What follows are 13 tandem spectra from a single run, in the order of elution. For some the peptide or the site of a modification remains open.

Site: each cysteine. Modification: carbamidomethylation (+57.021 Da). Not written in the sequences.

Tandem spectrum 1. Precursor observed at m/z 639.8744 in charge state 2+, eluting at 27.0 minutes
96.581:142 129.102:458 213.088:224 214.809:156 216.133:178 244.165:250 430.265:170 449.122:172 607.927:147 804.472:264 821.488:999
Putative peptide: KSEIPGPVLNPK
Est. probability: 90%
Close rivals: none
Peak annotations:
96.581 142 n/a
129.102 458 y1-H2O
213.088 224 n/a
214.809 156 n/a
216.133 178 b2
244.165 250 y2
430.265 170 n/a
449.122 172 n/a
607.927 147 n/a
804.472 264 y8-NH3
821.488 999 y8

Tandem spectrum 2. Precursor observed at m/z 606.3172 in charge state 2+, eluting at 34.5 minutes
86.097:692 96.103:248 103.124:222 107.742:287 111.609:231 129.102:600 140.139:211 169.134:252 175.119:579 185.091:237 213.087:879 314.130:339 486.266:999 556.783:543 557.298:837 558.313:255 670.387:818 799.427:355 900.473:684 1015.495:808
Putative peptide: VPDTELAPVDR
Est. probability: 99%
Close rivals: none
Peak annotations:
86.097 692 imm. L/I
96.103 248 n/a
103.124 222 n/a
107.742 287 n/a
111.609 231 n/a
129.102 600 n/a
140.139 211 n/a
169.134 252 a2
175.119 579 y1
185.091 237 internal-PD-CO
213.087 879 internal-PD
314.130 339 n/a
486.266 999 y4
556.783 543 y10^2+
557.298 837 y5
558.313 255 n/a
670.387 818 y6
799.427 355 y7
900.473 684 y8
1015.495 808 y9

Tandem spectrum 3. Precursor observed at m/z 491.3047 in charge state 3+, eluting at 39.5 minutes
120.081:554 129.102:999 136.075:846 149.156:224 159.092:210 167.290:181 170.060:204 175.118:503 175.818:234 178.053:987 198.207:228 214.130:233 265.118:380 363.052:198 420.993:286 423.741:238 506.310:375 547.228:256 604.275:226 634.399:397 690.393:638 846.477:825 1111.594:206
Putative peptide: KLVTALPDKAFLR
Est. probability: 90%
Close rivals: none
Peak annotations:
120.081 554 imm. F
129.102 999 n/a
136.075 846 n/a
149.156 224 n/a
159.092 210 n/a
167.290 181 n/a
170.060 204 n/a
175.118 503 y1
175.818 234 n/a
178.053 987 n/a
198.207 228 n/a
214.130 233 n/a
265.118 380 n/a
363.052 198 n/a
420.993 286 n/a
423.741 238 y7^2+
506.310 375 y4
547.228 256 n/a
604.275 226 n/a
634.399 397 y5
690.393 638 n/a
846.477 825 y7
1111.594 206 n/a

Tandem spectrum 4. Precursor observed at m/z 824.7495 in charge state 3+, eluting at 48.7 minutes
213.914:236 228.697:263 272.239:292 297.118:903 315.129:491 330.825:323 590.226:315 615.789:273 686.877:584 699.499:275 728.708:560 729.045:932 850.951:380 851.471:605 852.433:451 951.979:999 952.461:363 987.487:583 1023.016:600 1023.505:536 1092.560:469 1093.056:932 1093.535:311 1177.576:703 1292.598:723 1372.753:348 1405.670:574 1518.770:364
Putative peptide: EGQLAAAQNALLDSSTGKEDQVAR
Est. probability: 90%
Close rivals: none
Peak annotations:
213.914 236 n/a
228.697 263 n/a
272.239 292 n/a
297.118 903 b3-H2O
315.129 491 b3
330.825 323 n/a
590.226 315 n/a
615.789 273 n/a
686.877 584 n/a
699.499 275 n/a
728.708 560 n/a
729.045 932 n/a
850.951 380 n/a
851.471 605 n/a
852.433 451 y16^2+
951.979 999 y18^2+
952.461 363 n/a
987.487 583 y19^2+
1023.016 600 y20^2+
1023.505 536 n/a
1092.560 469 n/a
1093.056 932 n/a
1093.535 311 n/a
1177.576 703 y11
1292.598 723 y12
1372.753 348 n/a
1405.670 574 y13
1518.770 364 y14

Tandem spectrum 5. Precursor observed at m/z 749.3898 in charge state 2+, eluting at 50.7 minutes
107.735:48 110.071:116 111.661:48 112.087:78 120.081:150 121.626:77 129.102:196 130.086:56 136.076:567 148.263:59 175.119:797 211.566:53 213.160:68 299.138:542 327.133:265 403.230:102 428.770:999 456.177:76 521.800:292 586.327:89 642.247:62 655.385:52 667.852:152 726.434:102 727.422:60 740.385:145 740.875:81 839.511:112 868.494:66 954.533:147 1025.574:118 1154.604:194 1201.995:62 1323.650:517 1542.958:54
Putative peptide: YYEADLALRLDR
Est. probability: 99%
Close rivals: none
Peak annotations:
107.735 48 n/a
110.071 116 n/a
111.661 48 n/a
112.087 78 imm. R-NH3
120.081 150 n/a
121.626 77 n/a
129.102 196 n/a
130.086 56 n/a
136.076 567 imm. Y
148.263 59 n/a
175.119 797 y1
211.566 53 n/a
213.160 68 n/a
299.138 542 a2
327.133 265 b2
403.230 102 y3
428.770 999 y7^2+
456.177 76 b3
521.800 292 y9^2+
586.327 89 y10^2+
642.247 62 b5
655.385 52 y5-NH3
667.852 152 y11^2+
726.434 102 y6-NH3
727.422 60 n/a
740.385 145 precursor-H2O^2+
740.875 81 precursor-NH3^2+
839.511 112 y7-NH3
868.494 66 n/a
954.533 147 y8-NH3
1025.574 118 y9-NH3
1154.604 194 y10-NH3
1201.995 62 n/a
1323.650 517 b11
1542.958 54 n/a

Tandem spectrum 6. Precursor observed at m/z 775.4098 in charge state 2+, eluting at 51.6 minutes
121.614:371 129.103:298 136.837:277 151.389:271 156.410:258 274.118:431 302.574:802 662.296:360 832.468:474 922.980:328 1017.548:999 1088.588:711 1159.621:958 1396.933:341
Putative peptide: FSGVAAGQACTIVLR
Est. probability: 90%
Close rivals: none
Peak annotations:
121.614 371 n/a
129.103 298 n/a
136.837 277 n/a
151.389 271 n/a
156.410 258 n/a
274.118 431 b3-H2O
302.574 802 n/a
662.296 360 n/a
832.468 474 y7
922.980 328 n/a
1017.548 999 y9
1088.588 711 y10
1159.621 958 y11
1396.933 341 n/a

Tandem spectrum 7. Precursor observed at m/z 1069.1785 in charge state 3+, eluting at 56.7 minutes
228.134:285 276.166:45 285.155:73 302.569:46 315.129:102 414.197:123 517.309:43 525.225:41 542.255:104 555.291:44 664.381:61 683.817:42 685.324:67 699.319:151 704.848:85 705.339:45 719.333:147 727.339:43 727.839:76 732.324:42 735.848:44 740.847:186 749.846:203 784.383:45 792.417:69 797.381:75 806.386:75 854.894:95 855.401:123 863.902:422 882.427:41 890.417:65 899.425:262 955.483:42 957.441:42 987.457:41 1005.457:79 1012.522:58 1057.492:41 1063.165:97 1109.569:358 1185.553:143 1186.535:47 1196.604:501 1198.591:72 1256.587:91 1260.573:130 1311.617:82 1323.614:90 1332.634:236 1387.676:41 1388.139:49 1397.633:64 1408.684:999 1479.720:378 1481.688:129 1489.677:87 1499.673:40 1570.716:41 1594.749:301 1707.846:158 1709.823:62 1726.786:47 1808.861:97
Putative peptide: APKPNFVVEHECANWEKVDKWAEEHR
Est. probability: 60%
Close rivals: none
Peak annotations:
228.134 285 n/a
276.166 45 n/a
285.155 73 n/a
302.569 46 n/a
315.129 102 n/a
414.197 123 y6^2+
517.309 43 n/a
525.225 41 n/a
542.255 104 n/a
555.291 44 n/a
664.381 61 n/a
683.817 42 n/a
685.324 67 n/a
699.319 151 n/a
704.848 85 b12^2+
705.339 45 y11-NH3^2+
719.333 147 n/a
727.339 43 n/a
727.839 76 n/a
732.324 42 n/a
735.848 44 n/a
740.847 186 n/a
749.846 203 n/a
784.383 45 n/a
792.417 69 n/a
797.381 75 b14^2+
806.386 75 n/a
854.894 95 n/a
855.401 123 y13-NH3^2+
863.902 422 y13^2+
882.427 41 n/a
890.417 65 b15^2+
899.425 262 y14^2+
955.483 42 y7
957.441 42 n/a
987.457 41 n/a
1005.457 79 n/a
1012.522 58 n/a
1057.492 41 n/a
1063.165 97 precursor-H2O^3+
1109.569 358 n/a
1185.553 143 n/a
1186.535 47 n/a
1196.604 501 n/a
1198.591 72 n/a
1256.587 91 n/a
1260.573 130 n/a
1311.617 82 n/a
1323.614 90 n/a
1332.634 236 n/a
1387.676 41 n/a
1388.139 49 n/a
1397.633 64 y22-H2O^2+
1408.684 999 b12
1479.720 378 b13
1481.688 129 n/a
1489.677 87 n/a
1499.673 40 n/a
1570.716 41 n/a
1594.749 301 y12-H2O
1707.846 158 n/a
1709.823 62 y13-NH3
1726.786 47 n/a
1808.861 97 n/a

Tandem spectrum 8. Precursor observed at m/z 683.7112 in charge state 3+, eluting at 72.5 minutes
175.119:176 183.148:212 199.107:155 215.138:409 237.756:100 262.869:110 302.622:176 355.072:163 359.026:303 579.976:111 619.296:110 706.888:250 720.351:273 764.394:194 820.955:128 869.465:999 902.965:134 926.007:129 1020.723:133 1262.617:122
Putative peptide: TPIPIDQVEPWTEIVRR
Est. probability: 90%
Close rivals: none
Peak annotations:
175.119 176 y1
183.148 212 n/a
199.107 155 b2
215.138 409 n/a
237.756 100 n/a
262.869 110 n/a
302.622 176 n/a
355.072 163 n/a
359.026 303 n/a
579.976 111 y14^3+
619.296 110 n/a
706.888 250 y11^2+
720.351 273 n/a
764.394 194 y12^2+
820.955 128 y13^2+
869.465 999 y14^2+
902.965 134 n/a
926.007 129 y15^2+
1020.723 133 n/a
1262.617 122 n/a

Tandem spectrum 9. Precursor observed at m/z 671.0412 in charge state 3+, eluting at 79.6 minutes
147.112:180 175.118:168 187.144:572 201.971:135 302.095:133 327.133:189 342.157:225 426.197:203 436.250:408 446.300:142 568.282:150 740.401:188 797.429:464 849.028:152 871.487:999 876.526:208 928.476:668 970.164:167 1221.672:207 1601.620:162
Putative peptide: GFHVSLVGMVLPNDVISVK
Est. probability: 90%
Close rivals: none
Peak annotations:
147.112 180 y1
175.118 168 n/a
187.144 572 n/a
201.971 135 n/a
302.095 133 n/a
327.133 189 internal-PND
342.157 225 b3
426.197 203 internal-PNDV
436.250 408 y8^2+
446.300 142 y4
568.282 150 n/a
740.401 188 b7
797.429 464 b8
849.028 152 n/a
871.487 999 y8
876.526 208 n/a
928.476 668 b9
970.164 167 n/a
1221.672 207 n/a
1601.620 162 n/a

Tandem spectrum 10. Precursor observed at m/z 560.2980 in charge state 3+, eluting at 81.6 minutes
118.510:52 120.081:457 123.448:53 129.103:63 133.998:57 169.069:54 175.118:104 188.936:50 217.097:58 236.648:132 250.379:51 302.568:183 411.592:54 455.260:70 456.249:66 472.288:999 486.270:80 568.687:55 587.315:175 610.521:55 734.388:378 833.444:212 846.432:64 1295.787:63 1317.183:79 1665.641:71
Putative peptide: FGSVLENVVFDPISR
Est. probability: 90%
Close rivals: none
Peak annotations:
118.510 52 n/a
120.081 457 imm. F
123.448 53 n/a
129.103 63 n/a
133.998 57 n/a
169.069 54 n/a
175.118 104 y1
188.936 50 n/a
217.097 58 n/a
236.648 132 y4^2+
250.379 51 n/a
302.568 183 n/a
411.592 54 n/a
455.260 70 y4-NH3
456.249 66 n/a
472.288 999 y4
486.270 80 b5-H2O
568.687 55 n/a
587.315 175 y5
610.521 55 n/a
734.388 378 y6
833.444 212 y7
846.432 64 b8
1295.787 63 n/a
1317.183 79 n/a
1665.641 71 n/a

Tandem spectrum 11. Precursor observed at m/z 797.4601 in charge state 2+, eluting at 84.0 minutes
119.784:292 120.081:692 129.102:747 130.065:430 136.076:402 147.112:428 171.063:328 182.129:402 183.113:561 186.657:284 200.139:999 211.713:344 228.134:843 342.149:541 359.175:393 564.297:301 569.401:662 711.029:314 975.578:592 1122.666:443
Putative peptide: QVMLFSATFPLIVK
Est. probability: 90%
Close rivals: none
Peak annotations:
119.784 292 n/a
120.081 692 imm. F
129.102 747 y1-H2O
130.065 430 n/a
136.076 402 n/a
147.112 428 y1
171.063 328 n/a
182.129 402 n/a
183.113 561 n/a
186.657 284 n/a
200.139 999 a2
211.713 344 n/a
228.134 843 b2
342.149 541 b3-NH3
359.175 393 b3
564.297 301 n/a
569.401 662 y5
711.029 314 n/a
975.578 592 y9
1122.666 443 y10

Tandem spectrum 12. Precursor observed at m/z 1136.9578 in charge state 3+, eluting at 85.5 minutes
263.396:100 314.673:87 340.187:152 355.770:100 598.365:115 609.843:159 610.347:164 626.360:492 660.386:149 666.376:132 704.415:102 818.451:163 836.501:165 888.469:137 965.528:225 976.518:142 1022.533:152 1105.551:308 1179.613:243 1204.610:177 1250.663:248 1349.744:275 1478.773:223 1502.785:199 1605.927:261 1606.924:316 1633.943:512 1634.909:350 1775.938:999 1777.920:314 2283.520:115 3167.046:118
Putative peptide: LRAEGVPIEGLTIGAGVPSIEVANEYIETLGIK
Est. probability: 90%
Close rivals: none
Peak annotations:
263.396 100 n/a
314.673 87 n/a
340.187 152 internal-PIE
355.770 100 n/a
598.365 115 a6
609.843 159 b12-H2O^2+
610.347 164 b12-NH3^2+
626.360 492 b6
660.386 149 y6
666.376 132 b13-H2O^2+
704.415 102 n/a
818.451 163 n/a
836.501 165 b8
888.469 137 y16^2+
965.528 225 b9
976.518 142 n/a
1022.533 152 n/a
1105.551 308 n/a
1179.613 243 y10
1204.610 177 n/a
1250.663 248 y11
1349.744 275 y12
1478.773 223 y13
1502.785 199 n/a
1605.927 261 a17
1606.924 316 a17 M+1
1633.943 512 b17
1634.909 350 n/a
1775.938 999 y16
1777.920 314 n/a
2283.520 115 n/a
3167.046 118 n/a

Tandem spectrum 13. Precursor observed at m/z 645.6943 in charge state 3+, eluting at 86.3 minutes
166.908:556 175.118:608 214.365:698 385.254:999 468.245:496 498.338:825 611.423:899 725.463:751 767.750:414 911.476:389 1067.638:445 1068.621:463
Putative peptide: WTPALDAINDLNILPLR
Est. probability: 90%
Close rivals: none
Peak annotations:
166.908 556 n/a
175.118 608 y1
214.365 698 n/a
385.254 999 y3
468.245 496 internal-PALDA
498.338 825 y4
611.423 899 y5
725.463 751 y6
767.750 414 n/a
911.476 389 n/a
1067.638 445 n/a
1068.621 463 n/a

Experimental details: Sample: Aspergillus brasiliensis CBS 101740. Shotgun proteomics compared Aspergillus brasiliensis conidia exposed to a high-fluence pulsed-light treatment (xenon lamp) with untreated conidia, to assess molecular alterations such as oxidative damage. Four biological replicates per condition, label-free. Proteins briefly migrated in SDS-PAGE, excised as a single band, cysteines alkylated, trypsin digested; label-free LC-MS/MS on a Q Exactive HF. Experimental condition: strain: CBS 101740; material: conidia; treatment: untreated control; dose: 0 J/cm2. Proteins were subjected to digestion with trypsin. The mass spectrometer used for acquisition was Q Exactive HF.